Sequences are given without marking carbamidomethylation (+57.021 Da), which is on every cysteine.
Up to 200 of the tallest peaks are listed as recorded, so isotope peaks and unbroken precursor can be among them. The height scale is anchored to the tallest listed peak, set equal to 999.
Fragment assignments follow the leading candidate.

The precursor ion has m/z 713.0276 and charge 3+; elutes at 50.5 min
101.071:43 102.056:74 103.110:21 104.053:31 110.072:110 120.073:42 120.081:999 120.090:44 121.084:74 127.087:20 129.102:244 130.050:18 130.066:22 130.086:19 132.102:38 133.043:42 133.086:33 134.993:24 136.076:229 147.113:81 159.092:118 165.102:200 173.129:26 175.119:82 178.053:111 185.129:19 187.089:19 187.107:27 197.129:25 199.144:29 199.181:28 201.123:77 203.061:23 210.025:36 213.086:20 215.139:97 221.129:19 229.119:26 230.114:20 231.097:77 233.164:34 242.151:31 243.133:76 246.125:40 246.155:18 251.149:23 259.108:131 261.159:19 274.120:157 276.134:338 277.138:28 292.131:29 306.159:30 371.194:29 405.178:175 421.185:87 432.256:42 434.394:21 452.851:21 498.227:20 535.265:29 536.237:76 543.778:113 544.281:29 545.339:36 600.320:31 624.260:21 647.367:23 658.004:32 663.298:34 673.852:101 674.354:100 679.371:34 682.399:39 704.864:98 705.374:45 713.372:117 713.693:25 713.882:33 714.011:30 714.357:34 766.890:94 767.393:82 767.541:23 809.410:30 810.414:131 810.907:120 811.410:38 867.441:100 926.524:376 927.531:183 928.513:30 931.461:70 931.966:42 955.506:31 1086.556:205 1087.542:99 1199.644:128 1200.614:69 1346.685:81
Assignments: 101.071 is immonium Q, 102.056 is immonium E, 110.072 is immonium H, 120.081 is immonium F, 121.084 is immonium F+i, 133.043 is immonium C(cam), 159.092 is immonium W, 173.129 is IS-CO internal, 175.119 is y1, 187.107 is SV internal, 201.123 is IS internal, 215.139 is EI-CO internal, 233.164 is FL-CO internal, 243.133 is EI internal, 246.125 is SW-CO internal, 246.155 is y2, 251.149 is HL internal, 259.108 is b2-NH3, 261.159 is FL internal, 274.120 is SW internal, 276.134 is b2, 277.138 is b2+i, 371.194 is QEI internal, 405.178 is b3, 421.185 is SWF internal, 432.256 is y4, 535.265 is y9-NH3²⁺, 543.778 is y9²⁺, 544.281 is y9²⁺+i, 545.339 is y5, 600.320 is y10²⁺, 673.852 is y11²⁺, 674.354 is y11²⁺+i, 682.399 is y6, 766.890 is y12²⁺, 767.393 is y12²⁺+i, 810.414 is y13²⁺, 926.524 is y8, 927.531 is y8+i, 931.461 is y15²⁺, 931.966 is y15²⁺+i, 1086.556 is y9, 1199.644 is y10, 1346.685 is y11
Top hit: FQEISWFLCPFHLSVAR (99%)
Monoisotopic mass: 2136.0615 Da | Error: -0.2 ppm | Share of listed intensity explained: 63% | Species: Homo sapiens | Neutral mass: 2136.061 Da

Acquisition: Species: Homo sapiens. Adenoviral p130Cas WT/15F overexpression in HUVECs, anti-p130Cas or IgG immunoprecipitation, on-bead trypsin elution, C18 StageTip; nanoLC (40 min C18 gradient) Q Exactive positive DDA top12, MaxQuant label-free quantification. Recorded for this sample: strain: HUVEC; material: endothelial cell lysate immunoprecipitate; method: nanoLC-MS/MS Q Exactive, label-free DDA. For these spectra the fragmentation method was HCD.